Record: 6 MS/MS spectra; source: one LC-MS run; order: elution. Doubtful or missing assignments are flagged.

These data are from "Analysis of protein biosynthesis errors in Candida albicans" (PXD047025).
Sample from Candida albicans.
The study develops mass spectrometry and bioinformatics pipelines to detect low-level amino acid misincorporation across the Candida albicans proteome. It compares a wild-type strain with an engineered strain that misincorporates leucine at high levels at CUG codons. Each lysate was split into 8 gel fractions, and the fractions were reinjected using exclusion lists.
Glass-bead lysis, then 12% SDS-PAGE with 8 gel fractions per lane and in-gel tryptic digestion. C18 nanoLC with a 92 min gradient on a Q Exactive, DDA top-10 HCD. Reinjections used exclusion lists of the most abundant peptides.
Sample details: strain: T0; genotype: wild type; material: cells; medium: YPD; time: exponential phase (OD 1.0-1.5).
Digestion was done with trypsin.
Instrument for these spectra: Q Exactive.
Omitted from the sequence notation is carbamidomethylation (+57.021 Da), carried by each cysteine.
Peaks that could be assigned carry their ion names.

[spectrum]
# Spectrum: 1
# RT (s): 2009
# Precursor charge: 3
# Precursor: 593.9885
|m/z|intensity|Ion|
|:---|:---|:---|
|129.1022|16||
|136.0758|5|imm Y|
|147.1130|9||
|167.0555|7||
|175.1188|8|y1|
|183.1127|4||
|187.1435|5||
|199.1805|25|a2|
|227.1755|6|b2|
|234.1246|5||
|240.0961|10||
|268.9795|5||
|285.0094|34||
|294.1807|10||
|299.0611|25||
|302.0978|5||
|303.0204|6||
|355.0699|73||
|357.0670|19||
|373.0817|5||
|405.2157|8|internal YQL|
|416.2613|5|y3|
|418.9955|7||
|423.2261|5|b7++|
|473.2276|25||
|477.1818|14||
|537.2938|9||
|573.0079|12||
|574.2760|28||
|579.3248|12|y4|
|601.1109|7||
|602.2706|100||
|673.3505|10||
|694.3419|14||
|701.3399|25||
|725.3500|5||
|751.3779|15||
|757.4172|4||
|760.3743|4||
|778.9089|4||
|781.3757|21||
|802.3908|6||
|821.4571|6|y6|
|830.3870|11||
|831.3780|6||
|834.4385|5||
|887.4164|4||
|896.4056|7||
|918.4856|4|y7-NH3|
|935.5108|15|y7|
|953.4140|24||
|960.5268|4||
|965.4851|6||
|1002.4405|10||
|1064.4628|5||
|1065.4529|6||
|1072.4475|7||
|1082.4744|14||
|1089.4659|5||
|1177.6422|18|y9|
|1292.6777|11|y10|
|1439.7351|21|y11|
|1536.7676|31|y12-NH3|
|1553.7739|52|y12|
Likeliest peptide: LINFDNKNNKYQLR
How sure: very strong, 99%
Other contenders: -
Precursor neutral mass: 1778.944 Da
Order not shown by the fragments: N6-K7, N9-K10, Q12-L13
Probably mixed in: RMGQEVEGDSVGDEFK, charge 3, m/z 594.94; its peaks: y1 = 147.1130, y2 = 294.1807, b4 = 473.2276, b5 = 602.2706, y6 = 694.3419, b6 = 701.3399, y7 = 781.3757, b7 = 830.3870, y9 = 953.4140, b10 = 1089.4659

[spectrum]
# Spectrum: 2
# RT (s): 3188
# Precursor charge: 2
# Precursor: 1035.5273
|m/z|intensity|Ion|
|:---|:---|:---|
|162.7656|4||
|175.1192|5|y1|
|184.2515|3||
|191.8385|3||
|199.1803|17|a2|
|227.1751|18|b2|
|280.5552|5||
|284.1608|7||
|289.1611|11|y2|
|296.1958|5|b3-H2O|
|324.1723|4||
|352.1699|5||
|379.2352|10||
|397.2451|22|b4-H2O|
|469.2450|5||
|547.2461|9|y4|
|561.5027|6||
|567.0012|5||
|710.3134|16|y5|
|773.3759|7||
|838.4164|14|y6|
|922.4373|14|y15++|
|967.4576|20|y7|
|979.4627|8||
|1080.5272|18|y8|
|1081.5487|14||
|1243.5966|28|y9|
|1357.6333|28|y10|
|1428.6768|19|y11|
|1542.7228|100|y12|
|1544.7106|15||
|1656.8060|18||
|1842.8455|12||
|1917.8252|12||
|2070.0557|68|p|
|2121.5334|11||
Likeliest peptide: LISTINANYIEKYEENR
How sure: very strong, 99%
Other contenders: -
Precursor neutral mass: 2069.040 Da
Order not shown by the fragments: S3-I5

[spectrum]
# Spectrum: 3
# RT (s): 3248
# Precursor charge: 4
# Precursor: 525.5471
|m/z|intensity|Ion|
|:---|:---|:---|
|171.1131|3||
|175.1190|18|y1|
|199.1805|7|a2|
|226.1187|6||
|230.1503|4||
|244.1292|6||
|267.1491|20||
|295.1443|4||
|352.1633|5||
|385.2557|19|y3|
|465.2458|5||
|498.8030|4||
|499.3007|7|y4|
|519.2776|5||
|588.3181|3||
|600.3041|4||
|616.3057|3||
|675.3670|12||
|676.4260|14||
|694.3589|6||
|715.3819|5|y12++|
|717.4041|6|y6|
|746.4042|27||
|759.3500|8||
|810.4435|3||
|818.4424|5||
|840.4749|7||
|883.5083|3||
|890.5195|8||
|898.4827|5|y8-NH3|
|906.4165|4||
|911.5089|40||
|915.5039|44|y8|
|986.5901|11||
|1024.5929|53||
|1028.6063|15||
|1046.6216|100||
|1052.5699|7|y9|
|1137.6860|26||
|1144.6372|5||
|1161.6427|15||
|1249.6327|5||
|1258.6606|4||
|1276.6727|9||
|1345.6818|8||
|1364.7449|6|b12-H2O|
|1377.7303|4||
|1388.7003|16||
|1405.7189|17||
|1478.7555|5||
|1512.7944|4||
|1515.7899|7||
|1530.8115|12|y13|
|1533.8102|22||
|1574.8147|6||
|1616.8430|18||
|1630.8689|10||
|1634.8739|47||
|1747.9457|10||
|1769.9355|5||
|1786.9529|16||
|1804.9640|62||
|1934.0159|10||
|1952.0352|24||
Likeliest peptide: ILDKVTYTLHPTFANPIR
How sure: very strong, 99%
Other contenders: -
Precursor neutral mass: 2098.159 Da
Order not shown by the fragments: I1-V5, Y7-L9, P11-T12, F13-A14, P16-I17
Probably mixed in: FFGLTKEDDVRDFVVRR, charge 4, m/z 525.53; its peaks: b2 = 295.1443, b3 = 352.1633, y5 = 676.4260, y8 = 1046.6216, y9 = 1161.6427, y10 = 1276.6727, y11 = 1405.7189, y12 = 1533.8102, y14 = 1747.9457, y15 = 1804.9640, y16 = 1952.0352

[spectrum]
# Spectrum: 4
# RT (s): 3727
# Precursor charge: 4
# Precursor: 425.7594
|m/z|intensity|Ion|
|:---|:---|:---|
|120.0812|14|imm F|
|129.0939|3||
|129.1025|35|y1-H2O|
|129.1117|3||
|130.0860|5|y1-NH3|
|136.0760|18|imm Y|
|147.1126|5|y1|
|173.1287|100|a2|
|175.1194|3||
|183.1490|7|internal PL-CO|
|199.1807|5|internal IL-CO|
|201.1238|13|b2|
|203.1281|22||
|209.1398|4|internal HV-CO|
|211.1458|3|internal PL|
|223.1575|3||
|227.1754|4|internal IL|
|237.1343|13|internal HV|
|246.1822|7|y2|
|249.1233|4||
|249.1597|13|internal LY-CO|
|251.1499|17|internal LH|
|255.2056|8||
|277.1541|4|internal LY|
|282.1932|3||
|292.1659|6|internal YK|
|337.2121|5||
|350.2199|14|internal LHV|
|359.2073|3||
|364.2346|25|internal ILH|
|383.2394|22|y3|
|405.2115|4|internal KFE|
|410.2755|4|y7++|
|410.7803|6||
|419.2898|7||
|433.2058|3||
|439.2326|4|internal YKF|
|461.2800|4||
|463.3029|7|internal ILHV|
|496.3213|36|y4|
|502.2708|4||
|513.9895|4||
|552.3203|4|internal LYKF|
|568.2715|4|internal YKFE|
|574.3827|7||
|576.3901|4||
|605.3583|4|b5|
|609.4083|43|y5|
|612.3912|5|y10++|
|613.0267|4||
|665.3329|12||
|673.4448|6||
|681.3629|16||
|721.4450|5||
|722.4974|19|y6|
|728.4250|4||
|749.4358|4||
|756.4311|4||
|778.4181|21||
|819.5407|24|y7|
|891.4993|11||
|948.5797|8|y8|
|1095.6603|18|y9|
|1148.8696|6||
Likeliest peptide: SILYKFEPLILHVK
How sure: very strong, 99%
Other contenders: -
Precursor neutral mass: 1699.008 Da
Order not shown by the fragments: S1-I2, L3-Y4

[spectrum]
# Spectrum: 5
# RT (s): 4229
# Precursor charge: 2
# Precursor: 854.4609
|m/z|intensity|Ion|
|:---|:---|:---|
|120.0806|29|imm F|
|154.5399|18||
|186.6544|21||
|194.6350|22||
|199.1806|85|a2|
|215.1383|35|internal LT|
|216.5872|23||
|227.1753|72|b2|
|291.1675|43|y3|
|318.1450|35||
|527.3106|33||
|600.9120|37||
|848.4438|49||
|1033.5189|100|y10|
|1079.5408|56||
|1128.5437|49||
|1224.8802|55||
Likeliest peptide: ILTSFIDASEINISGK
How sure: weak, 60%
Other contenders: -
Precursor neutral mass: 1706.907 Da

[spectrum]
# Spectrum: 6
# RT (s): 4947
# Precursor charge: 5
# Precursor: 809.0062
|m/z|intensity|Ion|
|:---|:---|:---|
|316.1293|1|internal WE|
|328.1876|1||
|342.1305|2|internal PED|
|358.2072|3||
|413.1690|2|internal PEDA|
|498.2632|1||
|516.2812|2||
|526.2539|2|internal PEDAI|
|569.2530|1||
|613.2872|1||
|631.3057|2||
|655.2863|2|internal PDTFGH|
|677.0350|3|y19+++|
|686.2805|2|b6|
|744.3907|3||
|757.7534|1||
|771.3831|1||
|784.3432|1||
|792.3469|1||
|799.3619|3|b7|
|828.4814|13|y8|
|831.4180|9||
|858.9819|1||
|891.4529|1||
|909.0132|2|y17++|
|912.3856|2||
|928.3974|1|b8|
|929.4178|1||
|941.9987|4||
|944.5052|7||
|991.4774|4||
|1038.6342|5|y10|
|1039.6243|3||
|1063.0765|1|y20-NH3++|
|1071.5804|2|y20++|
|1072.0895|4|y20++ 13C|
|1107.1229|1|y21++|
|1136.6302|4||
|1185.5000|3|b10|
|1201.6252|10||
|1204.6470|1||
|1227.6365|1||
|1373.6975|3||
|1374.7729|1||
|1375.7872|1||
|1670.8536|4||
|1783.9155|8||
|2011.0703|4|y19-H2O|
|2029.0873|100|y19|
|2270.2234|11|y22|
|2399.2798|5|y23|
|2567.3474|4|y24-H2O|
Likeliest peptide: WSPEDAIEEQVTAWEGAIPDTFGHHAKPIPGSVELVK
How sure: strong, 90%
Other contenders: -
Precursor neutral mass: 4039.995 Da
Order not shown by the fragments: W1-A6, E9-Q10, V11-W14, P19-D20, T21-K27, P28-I29, P30-K37